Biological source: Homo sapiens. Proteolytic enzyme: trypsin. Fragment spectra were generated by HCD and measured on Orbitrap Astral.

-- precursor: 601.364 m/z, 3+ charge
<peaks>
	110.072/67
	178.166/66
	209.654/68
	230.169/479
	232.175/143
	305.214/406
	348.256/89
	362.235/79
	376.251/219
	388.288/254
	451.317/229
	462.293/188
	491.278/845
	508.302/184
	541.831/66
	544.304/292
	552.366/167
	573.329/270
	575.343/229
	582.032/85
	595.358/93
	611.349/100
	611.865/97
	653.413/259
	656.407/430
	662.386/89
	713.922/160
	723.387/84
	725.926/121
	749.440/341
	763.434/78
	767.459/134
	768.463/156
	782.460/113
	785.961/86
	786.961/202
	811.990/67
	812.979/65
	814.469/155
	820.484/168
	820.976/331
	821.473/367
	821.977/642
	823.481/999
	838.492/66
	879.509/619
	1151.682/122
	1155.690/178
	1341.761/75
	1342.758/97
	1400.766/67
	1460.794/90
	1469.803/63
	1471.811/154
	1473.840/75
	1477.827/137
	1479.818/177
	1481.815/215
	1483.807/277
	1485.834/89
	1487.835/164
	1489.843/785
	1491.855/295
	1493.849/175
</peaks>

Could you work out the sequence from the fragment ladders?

A neutral mass of 1801.070 Da follows from the precursor at m/z 601.364 with charge 3+.

y ladder, read from the C-terminal end, beginning with water plus a proton (19.018):
y1 451.317: +432.299 = K(+304.21)
y2 552.366: +101.049 = T
y3 653.413: +101.047 = T
y4 782.460: +129.047 = E
y5 879.509: +97.049 = P
Gap between the last y ion and the whole peptide (MH+): 922.57 = an open gap

The b series goes from the N-terminus, and its starting value is a proton (1.007):
b1 376.251: +375.244 = A with the terminal +304.21
b2 491.278: +115.027 = D

Joining the ladders at b 491.278 and y 879.509: 432.30 = K(+304.21)

(+304.21)-ADK(+304.21)PETTK(+304.21) is the matched peptide, and its calculated mass is 1801.077 Da.

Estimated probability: 0.99
Ion assignments: 305.214: tag ion, 348.256: a(1), 376.251: b(1), 451.317: y(1), 462.293: b(3)(2+), 491.278: b(2), 552.366: y(2), 575.343: b(5)(2+), 595.358: p-18(3+), 653.413: y(3), 656.407: y(6)(2+), 713.922: y(7)(2+), 782.460: y(4), 879.509: y(5)